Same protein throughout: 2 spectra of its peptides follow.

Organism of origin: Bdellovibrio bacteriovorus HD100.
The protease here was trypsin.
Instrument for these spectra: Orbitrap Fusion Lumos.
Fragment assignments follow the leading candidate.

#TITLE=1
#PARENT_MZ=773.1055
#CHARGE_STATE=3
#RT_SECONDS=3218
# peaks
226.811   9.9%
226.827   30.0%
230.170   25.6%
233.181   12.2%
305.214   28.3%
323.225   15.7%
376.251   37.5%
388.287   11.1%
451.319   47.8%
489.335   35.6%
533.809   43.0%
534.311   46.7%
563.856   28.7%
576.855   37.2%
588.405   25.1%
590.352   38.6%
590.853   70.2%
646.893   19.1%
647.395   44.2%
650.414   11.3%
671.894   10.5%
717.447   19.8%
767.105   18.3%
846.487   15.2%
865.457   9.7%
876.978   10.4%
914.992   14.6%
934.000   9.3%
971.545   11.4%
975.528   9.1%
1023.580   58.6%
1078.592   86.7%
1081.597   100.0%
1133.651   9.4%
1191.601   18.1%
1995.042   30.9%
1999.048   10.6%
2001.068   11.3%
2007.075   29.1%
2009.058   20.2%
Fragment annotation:
intact tag: 305.214
b1: 376.251
y1: 451.319
b2: 489.335
y4^2+: 563.856
b3: 588.405
y6^2+: 671.894
b4: 717.447
precursor-H2O^3+: 767.105
b5: 846.487
y9^2+: 865.457
b10^2+: 876.978
y10^2+: 914.992
b11^2+: 934.000
b6: 975.528
b8: 1191.601
Assignment: [TMTpro]-ALVEEETDEK[TMTpro]NK[TMTpro] (confident)

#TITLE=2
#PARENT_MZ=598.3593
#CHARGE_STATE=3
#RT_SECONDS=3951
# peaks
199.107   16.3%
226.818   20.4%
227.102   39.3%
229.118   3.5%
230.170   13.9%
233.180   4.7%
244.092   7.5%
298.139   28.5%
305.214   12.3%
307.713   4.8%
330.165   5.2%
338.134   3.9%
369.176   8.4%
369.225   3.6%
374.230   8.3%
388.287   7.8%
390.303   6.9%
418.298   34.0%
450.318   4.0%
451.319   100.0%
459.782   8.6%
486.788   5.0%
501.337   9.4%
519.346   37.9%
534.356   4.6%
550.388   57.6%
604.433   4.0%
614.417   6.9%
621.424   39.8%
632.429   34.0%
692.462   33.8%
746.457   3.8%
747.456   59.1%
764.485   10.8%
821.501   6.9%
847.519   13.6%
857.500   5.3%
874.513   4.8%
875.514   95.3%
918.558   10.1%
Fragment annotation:
int PE-CO: 199.107
int PE: 227.102
int LD: 229.118
int DQ: 244.092
int PEA: 298.139
intact tag: 305.214
int TLD: 330.165
int PEAA: 369.176
a1: 390.303
b1: 418.298
y1: 451.319
y6^2+: 459.782
b2-H2O: 501.337
b2: 519.346
y2: 550.388
a3: 604.433
b3-H2O: 614.417
y3: 621.424
b3: 632.429
y4: 692.462
b4: 747.456
y5: 821.501
a5: 847.519
b5-H2O: 857.500
b5: 875.514
y6: 918.558
Assignment: [TMTpro]-ITLDQPEAAVK[TMTpro] (confident)

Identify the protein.
DNA 3'-5' helicase (Bd3139, Q6MIL6).

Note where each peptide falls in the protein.
ALVEEETDEKNK (43-54), ITLDQPEAAVK (303-313).

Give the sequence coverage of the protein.
Residue count: 23 covered of 1007 total (2%).